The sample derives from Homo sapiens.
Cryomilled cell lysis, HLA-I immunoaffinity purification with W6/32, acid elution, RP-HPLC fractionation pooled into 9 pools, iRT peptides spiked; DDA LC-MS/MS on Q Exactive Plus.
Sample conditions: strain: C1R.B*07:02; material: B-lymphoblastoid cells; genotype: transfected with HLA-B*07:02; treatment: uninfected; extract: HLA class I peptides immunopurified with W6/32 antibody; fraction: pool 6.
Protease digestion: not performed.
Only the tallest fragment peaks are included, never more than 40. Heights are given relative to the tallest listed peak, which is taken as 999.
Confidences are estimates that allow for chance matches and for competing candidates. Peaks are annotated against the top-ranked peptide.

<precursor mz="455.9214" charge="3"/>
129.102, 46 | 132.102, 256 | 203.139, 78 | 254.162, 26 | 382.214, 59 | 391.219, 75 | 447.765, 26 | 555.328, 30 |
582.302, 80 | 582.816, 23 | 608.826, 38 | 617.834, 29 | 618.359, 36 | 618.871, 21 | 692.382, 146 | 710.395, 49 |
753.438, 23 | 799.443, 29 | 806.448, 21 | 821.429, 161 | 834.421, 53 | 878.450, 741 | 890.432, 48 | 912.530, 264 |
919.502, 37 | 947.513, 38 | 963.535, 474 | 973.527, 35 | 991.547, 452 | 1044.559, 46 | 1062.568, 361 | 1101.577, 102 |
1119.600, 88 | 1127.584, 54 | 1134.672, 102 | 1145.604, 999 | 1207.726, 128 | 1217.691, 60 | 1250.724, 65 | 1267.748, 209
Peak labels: 132.102: y1, 203.139: y2, 555.328: b5, 692.382: b6, 821.429: b7, 878.450: b8, 991.547: b9, 1062.568: b10, 582.302: b11^2+, 617.834: b12^2+, 973.527: b9-H2O, 1044.559: b10-H2O, 1145.604: b11-H2O, 608.826: b12-H2O^2+, 963.535: a9, 254.162: internal-PR
Putative peptide: TPRSIHEGIATAI
Match confidence: very high, 99%
Could also be: nothing close
Error: +0.8 ppm; Intensity explained: 70%; Backbone bonds with an ion: 8 of 12; Protein's organism: Homo sapiens; Order taken from the database: T1-I5